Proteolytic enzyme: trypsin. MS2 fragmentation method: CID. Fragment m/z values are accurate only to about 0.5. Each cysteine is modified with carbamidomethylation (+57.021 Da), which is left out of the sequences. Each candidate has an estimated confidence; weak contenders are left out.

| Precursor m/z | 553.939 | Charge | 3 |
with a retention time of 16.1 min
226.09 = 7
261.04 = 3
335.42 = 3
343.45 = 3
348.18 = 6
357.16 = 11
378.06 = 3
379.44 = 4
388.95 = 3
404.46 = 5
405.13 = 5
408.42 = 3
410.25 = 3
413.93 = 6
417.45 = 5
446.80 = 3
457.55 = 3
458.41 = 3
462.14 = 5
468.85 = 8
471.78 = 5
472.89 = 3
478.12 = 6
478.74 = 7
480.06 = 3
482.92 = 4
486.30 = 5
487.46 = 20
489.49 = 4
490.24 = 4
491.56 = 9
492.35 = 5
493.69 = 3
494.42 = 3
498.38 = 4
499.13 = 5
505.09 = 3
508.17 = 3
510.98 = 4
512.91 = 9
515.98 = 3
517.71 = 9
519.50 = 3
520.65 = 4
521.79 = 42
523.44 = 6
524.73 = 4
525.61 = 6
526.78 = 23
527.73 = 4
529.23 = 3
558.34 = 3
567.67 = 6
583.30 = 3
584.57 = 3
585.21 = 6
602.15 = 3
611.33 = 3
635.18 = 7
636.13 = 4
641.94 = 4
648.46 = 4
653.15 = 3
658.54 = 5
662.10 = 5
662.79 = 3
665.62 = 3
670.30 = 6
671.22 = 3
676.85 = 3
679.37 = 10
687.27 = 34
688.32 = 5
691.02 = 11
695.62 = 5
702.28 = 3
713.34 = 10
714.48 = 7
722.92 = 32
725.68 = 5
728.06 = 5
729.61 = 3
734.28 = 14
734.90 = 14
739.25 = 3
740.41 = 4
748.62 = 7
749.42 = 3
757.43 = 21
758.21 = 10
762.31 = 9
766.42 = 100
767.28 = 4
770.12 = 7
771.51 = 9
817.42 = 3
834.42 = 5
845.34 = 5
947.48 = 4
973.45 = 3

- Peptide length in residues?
  Residues: 15.

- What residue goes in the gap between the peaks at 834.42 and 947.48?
  Observed difference: 113.06. Matching residue: leucine or isoleucine (L/I). Residue mass: 113.08.

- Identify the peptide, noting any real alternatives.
  KSSSSVHLM(+15.99)PQSNNK
Confidence: 0.99
Alternatives: n/a

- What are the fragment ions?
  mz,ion
462.14,y4
687.27,y6
834.42,y7
947.48,y8
679.37,y12++
722.92,y13++
766.42,y14++
713.34,b7
973.45,b9
487.46,b9++
526.78,b10-H2O++
357.16,b7++ or y3-H2O
757.43,b14++ or y14-H2O++
688.32,y6 13C

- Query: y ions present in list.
  y4, y6, y7, y8, y12, y13 and y14.